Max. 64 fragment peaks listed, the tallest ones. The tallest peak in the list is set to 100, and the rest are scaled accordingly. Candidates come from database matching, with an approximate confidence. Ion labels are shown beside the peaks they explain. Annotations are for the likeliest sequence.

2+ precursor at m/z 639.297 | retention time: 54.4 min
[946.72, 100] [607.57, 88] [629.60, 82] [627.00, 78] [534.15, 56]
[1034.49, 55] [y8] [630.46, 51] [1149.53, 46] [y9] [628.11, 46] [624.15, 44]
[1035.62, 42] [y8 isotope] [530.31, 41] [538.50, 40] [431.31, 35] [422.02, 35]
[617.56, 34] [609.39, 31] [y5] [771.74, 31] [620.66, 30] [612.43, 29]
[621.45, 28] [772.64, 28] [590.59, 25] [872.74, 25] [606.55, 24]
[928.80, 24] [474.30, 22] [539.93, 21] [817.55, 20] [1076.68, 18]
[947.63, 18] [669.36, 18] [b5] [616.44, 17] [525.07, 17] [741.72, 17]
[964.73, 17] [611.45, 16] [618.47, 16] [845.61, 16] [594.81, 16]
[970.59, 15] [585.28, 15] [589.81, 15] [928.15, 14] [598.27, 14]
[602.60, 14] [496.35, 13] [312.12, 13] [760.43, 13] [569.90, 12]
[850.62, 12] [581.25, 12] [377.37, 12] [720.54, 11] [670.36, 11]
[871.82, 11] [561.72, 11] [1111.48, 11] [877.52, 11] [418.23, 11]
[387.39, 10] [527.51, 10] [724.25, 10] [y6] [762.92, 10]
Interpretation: KDYFDM(ox)FAPK
Estimated confidence: 90%
Modified residues: oxidation on M6
Chemical formula: C60H84N12O17S
Cleavages seen: 4 of 9
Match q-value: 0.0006
Taxon: Homo sapiens
Precursor neutral mass: 1276.579 Da
Residues the ladder does not order: Y3-F4, M6-K10

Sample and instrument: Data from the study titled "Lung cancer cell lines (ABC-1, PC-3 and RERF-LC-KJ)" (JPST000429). In terms of species, the sample is from Homo sapiens. Sample conditions: strain: PC-3; material: cells; health: lung adenocarcinoma. Enzyme used for proteolysis: trypsin. Instrument and fragmentation method: LTQ Orbitrap, CID. Expect fragment mass errors of up to 0.5 m/z.